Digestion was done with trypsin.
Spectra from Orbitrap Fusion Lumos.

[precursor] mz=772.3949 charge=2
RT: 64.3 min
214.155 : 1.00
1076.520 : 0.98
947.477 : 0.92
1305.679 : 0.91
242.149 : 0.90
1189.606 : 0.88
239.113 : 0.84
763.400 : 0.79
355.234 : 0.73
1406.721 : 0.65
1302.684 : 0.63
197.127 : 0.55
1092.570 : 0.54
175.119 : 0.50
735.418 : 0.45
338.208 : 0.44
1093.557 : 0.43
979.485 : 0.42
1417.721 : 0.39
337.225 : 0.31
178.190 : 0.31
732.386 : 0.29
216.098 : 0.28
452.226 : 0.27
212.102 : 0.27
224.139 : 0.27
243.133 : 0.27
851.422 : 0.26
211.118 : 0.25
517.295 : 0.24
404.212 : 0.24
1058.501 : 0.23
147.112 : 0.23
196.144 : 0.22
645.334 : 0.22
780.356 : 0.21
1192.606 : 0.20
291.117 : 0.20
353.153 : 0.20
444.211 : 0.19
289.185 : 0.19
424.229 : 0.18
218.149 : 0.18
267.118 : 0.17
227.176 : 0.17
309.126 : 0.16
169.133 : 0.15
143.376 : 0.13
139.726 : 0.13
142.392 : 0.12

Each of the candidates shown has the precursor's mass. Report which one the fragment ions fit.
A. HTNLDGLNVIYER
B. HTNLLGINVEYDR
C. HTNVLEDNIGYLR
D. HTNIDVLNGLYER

C; HTNVLEDNIGYLR. b and y ions with a match: 5 for A, 5 for B, 9 for C and 5 for D.

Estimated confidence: secure
Annotated peaks: 175.119 y1; 735.418 y6; 979.485 y8; 1092.570 y9; 1305.679 y11; 1406.721 y12; 239.113 b2; 353.153 b3; 452.226 b4; 211.118 a2; 424.229 a4; 763.400 prec-H2O++